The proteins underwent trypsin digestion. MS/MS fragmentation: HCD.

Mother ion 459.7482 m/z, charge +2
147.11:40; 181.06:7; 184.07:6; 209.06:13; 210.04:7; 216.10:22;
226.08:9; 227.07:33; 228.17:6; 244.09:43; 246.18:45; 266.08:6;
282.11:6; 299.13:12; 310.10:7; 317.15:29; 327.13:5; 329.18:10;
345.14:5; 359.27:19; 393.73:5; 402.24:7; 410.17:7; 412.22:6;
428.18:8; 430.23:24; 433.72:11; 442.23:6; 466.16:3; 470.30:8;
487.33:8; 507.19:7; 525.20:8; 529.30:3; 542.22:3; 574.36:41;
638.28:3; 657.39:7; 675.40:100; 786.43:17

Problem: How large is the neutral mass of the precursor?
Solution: First m/z − 1.00728, then × 2: 917.482 Da.

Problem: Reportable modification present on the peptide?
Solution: No, none to report.

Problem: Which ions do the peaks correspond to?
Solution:
| m/z | ion |
|---|---|
| 147.11 | y1 +K |
| 246.18 | y2 +V |
| 359.27 | y3 +I |
| 487.33 | y4 +Q |
| 574.36 | y5 +S |
| 675.40 | y6 +T |
| 402.24 | y7^2+ +Q |
| 244.09 | b2 +DQ |
| 345.14 | b3 +T |
| 228.17 | y2-H2O |
| 470.30 | y4-NH3 |
| 657.39 | y6-H2O |
| 786.43 | y7-NH3 |
| 226.08 | b2-H2O |
| 227.07 | b2-NH3 |
| 327.13 | b3-H2O |
| 542.22 | b5-H2O |
| 216.10 | a2 |
| 317.15 | a3 |
| 329.18 | internal-SQI |
| 430.23 | internal-TSQI |

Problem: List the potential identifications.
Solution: DQTSQIVK
Posterior probability: 0.99

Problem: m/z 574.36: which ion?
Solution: The annotation at m/z 574.36 is y5, which stands for the last 5 residues (SQIVK), charge 1+.